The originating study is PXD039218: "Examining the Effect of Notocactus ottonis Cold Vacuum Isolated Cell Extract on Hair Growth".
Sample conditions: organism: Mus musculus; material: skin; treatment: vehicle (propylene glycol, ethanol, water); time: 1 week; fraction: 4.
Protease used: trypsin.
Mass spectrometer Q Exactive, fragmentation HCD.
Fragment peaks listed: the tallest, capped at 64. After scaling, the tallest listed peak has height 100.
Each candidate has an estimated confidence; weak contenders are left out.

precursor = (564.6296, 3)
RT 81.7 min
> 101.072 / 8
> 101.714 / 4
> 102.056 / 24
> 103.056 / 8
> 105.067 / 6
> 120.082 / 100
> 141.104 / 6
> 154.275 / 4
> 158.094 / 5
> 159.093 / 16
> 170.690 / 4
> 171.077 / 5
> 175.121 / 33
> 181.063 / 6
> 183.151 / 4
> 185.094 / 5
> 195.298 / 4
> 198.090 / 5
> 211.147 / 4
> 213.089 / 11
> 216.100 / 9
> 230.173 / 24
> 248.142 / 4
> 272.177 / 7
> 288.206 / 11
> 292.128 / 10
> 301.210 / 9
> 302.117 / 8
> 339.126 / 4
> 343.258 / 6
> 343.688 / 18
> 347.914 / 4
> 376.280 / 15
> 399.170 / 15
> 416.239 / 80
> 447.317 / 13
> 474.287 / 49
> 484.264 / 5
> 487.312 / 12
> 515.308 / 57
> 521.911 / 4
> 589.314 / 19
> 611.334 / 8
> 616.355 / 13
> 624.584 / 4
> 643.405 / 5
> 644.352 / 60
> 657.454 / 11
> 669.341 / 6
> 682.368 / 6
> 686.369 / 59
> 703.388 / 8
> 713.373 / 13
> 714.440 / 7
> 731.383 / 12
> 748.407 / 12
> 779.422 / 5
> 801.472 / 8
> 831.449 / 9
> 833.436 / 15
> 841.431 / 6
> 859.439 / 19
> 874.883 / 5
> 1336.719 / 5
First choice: [+229.1629]-ADVESQFPDWIR
Confidence: 99%
Other candidates: -
PTMs: a TMT 6/10/11-plex tag on the N-terminus
Theoretical neutral mass: 1690.8518 Da
Intensity explained: 78%
Bond coverage: 11 of 11
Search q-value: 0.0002
Protein: SUN domain-containing protein 2 (Sun2, Q8BJS4)
Position in protein: 465-476
Residues the ladder does not order: none
Labelled peaks: 101.072 = imm Q, 102.056 = imm E, 120.082 = imm F, 158.094 = y1-NH3, 159.093 = imm W, 175.121 = y1, 185.094 = internal PD-CO, 198.090 = internal SQ-H2O, 213.089 = internal PD, 216.100 = internal SQ, 230.173 = whole tag, 288.206 = y2, 301.210 = b1, 302.117 = internal DW, 343.688 = y5²⁺, 399.170 = internal PDW, 416.239 = b2, 474.287 = y3, 487.312 = a3, 515.308 = b3, 589.314 = y4, 616.355 = a4, 644.352 = b4, 669.341 = y5-NH3, 686.369 = y5, 703.388 = a5, 713.373 = b5-H2O, 731.383 = b5, 831.449 = a6, 833.436 = y6, 841.431 = b6-H2O, 859.439 = b6